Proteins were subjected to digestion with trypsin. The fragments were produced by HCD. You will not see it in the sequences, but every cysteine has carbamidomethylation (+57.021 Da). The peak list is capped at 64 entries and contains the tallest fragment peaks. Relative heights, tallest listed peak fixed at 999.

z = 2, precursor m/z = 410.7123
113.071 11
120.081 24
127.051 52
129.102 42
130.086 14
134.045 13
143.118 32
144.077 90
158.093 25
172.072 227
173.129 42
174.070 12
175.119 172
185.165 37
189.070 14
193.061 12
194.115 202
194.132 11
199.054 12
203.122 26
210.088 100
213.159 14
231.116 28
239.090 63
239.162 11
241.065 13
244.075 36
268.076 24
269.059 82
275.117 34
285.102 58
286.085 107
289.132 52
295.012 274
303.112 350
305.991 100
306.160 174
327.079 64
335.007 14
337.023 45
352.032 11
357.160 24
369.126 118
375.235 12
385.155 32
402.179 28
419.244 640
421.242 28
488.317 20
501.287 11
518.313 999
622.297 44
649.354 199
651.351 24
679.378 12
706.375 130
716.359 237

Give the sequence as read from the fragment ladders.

Neutral precursor mass: 819.410 Da, from m/z 410.7123 at charge 2+.

Here is the y series, read from the C-terminus and starting from water plus a proton (19.018):
y1 175.119: +156.101 = R
y2 306.160: +131.041 = M
y3 419.244: +113.084 = L/I
y4 518.313: +99.069 = V
y5 649.354: +131.041 = M
y6 706.375: +57.021 = G
Taking the last y ion from MH+ leaves 114.04 = N

The b ladder begins at 1.007 (a proton) and is read from the N-terminus:
b2 172.072: +171.065 = maybe G + N; order not shown
b3 303.112: +131.040 = M
b4 402.179: +99.067 = V
From the end of the b ladder to the whole peptide (MH+, less water): 400.23 = a gap, left open

This spectrum was matched to NGMVIMR, which has a computed mass of 819.410 Da. The masses do not tell L from I, so that choice is not read from the ladders.

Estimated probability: 99%
Peak assignments:
y1 175.119
y2 306.160
y3 419.244
y4 518.313
y5 649.354
y6 706.375
b2 172.072
b3 303.112
b4 402.179
y1-NH3 158.093
y2-NH3 289.132
y4-NH3 501.287
b3-H2O 285.102
b3-NH3 286.085
b4-NH3 385.155
a2 144.077
a3 275.117
int(VI-CO) 185.165
int(GM) 189.070
int(MV-CO) 203.122
int(VI) 213.159
int(MV) 231.116